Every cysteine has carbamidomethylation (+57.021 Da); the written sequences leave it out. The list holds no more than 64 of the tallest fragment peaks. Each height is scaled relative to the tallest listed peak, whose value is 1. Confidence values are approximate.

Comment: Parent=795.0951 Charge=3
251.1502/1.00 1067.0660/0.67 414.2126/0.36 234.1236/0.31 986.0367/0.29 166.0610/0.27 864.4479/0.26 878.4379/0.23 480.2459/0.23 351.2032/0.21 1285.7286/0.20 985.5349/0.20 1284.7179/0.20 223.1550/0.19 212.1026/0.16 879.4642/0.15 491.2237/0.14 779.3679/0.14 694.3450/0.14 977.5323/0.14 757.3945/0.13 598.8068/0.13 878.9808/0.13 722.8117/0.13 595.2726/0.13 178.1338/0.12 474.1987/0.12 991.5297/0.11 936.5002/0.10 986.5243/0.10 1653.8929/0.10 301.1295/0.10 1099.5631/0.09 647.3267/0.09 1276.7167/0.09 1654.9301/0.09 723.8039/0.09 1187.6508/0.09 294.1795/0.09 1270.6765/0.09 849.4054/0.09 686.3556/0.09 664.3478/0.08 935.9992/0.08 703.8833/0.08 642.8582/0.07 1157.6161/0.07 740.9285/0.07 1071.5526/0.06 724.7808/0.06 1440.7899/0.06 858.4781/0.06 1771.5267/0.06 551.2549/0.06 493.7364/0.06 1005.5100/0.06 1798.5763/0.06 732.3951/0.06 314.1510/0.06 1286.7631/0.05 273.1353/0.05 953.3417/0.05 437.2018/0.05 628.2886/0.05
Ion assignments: 294.1795 y2, 351.2032 y3, 480.2459 y4, 595.2726 y5, 694.3450 y6, 864.4479 y8, 977.5323 y9, 1284.7179 y12, 642.8582 y12++, 935.9992 y17++, 985.5349 y18++, 1067.0660 y19++, 757.3945 y20+++, 251.1502 b2, 414.2126 b3, 493.7364 b8++, 1099.5631 b9, 598.8068 b10++, 647.3267 b11++, 703.8833 b12++, 223.1550 a2, 1071.5526 a9, 273.1353 int HY-CO, 301.1295 int HY, 936.5002 y17++ M+1, 986.0367 y18++ M+1, 1285.7286 y12 M+1
Candidates, best first: {"LHYVDSDRIPPIIGLVDEGFK": "99%"}
Modifications: none
Theoretical neutral mass: 2382.2583 Da
Matched intensity: 58%
Bond coverage: 15 of 20
Neutral mass: 2382.263 Da
Order not fixed by the main ion series: D5-R8, G14-L15, F20-K21

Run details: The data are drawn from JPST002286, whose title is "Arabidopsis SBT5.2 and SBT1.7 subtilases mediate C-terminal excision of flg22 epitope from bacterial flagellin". Experimental condition: organism: Arabidopsis thaliana; strain: Columbia; material: native 2D gel piece of submerged culture medium; genotype: wild type; medium: B5 liquid medium with 1% sucrose; extract: in-gel Lys-C/trypsin digest. Digestion: trypsin. Mass spectrometer: Q Exactive. Fragmentation method: HCD.